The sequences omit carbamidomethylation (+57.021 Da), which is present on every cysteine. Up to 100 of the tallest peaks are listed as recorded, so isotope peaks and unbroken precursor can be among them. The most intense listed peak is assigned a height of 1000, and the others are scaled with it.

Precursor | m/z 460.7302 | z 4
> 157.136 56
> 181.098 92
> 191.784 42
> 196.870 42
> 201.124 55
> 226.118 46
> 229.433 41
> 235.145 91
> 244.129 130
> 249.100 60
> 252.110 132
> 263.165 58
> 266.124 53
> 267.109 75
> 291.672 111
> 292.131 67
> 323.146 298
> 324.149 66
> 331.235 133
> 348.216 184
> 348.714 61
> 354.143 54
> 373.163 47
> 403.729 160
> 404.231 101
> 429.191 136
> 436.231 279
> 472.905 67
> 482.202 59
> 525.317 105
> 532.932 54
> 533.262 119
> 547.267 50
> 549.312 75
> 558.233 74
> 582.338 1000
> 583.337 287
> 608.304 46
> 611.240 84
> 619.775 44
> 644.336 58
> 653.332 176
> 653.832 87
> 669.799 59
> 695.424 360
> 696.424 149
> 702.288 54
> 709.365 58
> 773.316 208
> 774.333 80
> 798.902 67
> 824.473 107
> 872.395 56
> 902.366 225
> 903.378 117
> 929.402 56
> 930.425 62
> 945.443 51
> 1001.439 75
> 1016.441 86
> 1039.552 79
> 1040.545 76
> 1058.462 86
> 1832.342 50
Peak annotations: 331.235 y(3); 525.317 y(5); 263.165 y(5)++; 582.338 y(6); 291.672 y(6)++; 695.424 y(7); 348.216 y(7)++; 824.473 y(8); 1039.552 y(11); 653.332 y(13)++; 798.902 y(15)++; 532.932 y(15)+++; 244.129 b(3); 1016.441 b(10); 403.729 y(8)-H2O++; 644.336 y(13)-H2O++; 226.118 b(3)-H2O; 249.100 int. HE-H2O; 252.110 int. GGH; 266.124 int. QH; 267.109 int. HE; 292.131 int. YQ; 323.146 int. GGHA; 354.143 int. HES; 429.191 int. YQH; 482.202 int. QHES; 558.233 int. YQHE; 324.149 int. GGHA iso1; 348.714 y(7)++ iso1; 404.231 y(8)-H2O++ iso1; 583.337 y(6) iso1; 653.832 y(13)++ iso1; 696.424 y(7) iso1
Best hit: SGVYQHESGAELGGHAIK [90%]
Modified residues: none | Chemical formula: C79H122N24O27 | Precursor mass error: +0.3 ppm | Share of listed intensity explained: 65% | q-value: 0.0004 | Protein match: Cathepsin B (BV898_04264, A0A1W0X2H6) | Species: Hypsibius exemplaris | Order taken from the database: S1-V3, Y4-Q5, H6-E7, S8-A10, G14-H15, A16-K18

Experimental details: Species in the dataset: Ramazzottius varieornatus and Hypsibius exemplaris. Two tardigrade species with different desiccation tolerance were compared by proteomics of their isolated storage cells, aiming to identify protein differences that could explain the tolerance disparity. Storage cells were isolated from starved adult animals of each species. Recorded for this sample: material: storage cells; treatment: starved 48 h. The sample was digested using trypsin. MS/MS on Orbitrap Exploris 480, fragmentation by HCD.